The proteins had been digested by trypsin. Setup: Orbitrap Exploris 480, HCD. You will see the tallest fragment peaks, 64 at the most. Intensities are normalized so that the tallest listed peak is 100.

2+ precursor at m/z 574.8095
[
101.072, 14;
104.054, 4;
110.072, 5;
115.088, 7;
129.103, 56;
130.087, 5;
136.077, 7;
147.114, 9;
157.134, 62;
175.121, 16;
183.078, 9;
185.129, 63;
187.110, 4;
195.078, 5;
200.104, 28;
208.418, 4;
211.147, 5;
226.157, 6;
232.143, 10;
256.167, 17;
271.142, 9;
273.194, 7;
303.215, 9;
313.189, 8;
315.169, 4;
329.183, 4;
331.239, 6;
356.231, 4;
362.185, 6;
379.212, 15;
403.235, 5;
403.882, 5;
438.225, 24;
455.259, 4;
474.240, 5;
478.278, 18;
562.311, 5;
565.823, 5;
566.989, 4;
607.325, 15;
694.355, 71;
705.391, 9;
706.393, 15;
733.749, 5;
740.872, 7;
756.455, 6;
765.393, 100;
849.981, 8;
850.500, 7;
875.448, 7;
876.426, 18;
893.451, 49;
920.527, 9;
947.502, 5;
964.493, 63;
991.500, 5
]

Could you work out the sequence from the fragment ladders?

For the precursor at m/z 574.8095 in charge state 2+, the neutral mass is 1147.604 Da.

The y ions, taken from the C-terminus, build up from water plus a proton (19.018):
y1 175.121: +156.103 = R
y2 232.143: +57.022 = G
y3 379.212: +147.069 = F
y4 478.278: +99.066 = V
y5 607.325: +129.047 = E
y6 694.355: +87.030 = S
y7 765.393: +71.038 = A
y8 893.451: +128.058 = Q
y9 964.493: +71.042 = A
From the last y ion up to MH+: 184.12 = a gap, perhaps A + L/I

b ladder from the N-terminus, baseline proton = 1.007:
b2 185.129: +184.122 = a gap, perhaps A + L/I
b3 256.167: +71.038 = A
b5 455.259: +199.092 = a gap, perhaps A + Q

These singly charged ions give only part of the sequence: <gap 184.122>AQASEVFGR.

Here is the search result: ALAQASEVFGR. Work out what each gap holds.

Gap 184.122 -> AL (184.121)
Whole peptide: calculated 1147.599 Da, measured 1147.604.

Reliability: high
Fragment assignments: 765.393 y7, 694.355 y6, 964.493 y9, 185.129 b2, 157.134 a2, 893.451 y8, 200.104 internal-AQ, 438.225 y8-H2O++, 478.278 y4, 876.426 y8-NH3, 256.167 b3, 175.121 y1, 607.325 y5, 379.212 y3, 101.072 immonium Q, 232.143 y2, 271.142 internal-AQA, 313.189 internal-LAQ, 875.448 y8-H2O, 362.185 y3-NH3, 474.240 y9-NH3++, 455.259 b5